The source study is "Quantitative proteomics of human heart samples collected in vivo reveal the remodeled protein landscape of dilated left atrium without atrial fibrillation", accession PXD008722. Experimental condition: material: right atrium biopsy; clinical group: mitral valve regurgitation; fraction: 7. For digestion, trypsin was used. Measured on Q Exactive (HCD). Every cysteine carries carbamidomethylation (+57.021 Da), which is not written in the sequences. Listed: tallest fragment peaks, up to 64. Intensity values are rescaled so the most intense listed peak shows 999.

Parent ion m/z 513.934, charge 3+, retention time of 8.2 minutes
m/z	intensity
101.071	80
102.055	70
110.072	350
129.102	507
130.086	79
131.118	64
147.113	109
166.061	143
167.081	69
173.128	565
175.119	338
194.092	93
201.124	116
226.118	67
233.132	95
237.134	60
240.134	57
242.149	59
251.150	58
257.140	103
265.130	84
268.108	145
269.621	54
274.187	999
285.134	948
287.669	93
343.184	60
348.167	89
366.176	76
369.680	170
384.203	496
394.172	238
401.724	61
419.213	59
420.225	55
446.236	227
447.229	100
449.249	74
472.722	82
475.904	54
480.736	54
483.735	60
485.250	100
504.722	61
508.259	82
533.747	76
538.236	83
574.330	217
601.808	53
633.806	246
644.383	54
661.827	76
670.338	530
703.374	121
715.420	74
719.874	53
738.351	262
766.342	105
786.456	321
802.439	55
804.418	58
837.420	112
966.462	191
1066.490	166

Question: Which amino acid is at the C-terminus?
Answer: Residue: arginine (R).

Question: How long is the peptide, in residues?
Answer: A total of 13 residues.

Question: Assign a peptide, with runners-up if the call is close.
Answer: TVHREDVEKGDVR (firm)

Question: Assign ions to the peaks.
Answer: E immonium = 102.055 | H immonium = 110.072 | a2 = 173.128 | y1 = 175.119 | b2 = 201.124 | int. VH = 237.134 | y2 = 274.187 | y5++ = 287.669 | y6-H2O++ = 343.184 | b6++ = 369.680 | y7++ = 401.724 | b7++ = 419.213 | y4 = 446.236 | y11+++ = 447.229 | b8++ = 483.735 | precursor-NH3+++ = 508.259 | int. HRED = 538.236 | y5 = 574.330 | y10++ = 601.808 | b11++ = 633.806 | y11-NH3++ = 661.827 | y11++ = 670.338 | y6 = 703.374 | y12++ = 719.874 | b6 = 738.351 | y7 = 802.439 | b7 = 837.420 | b8 = 966.462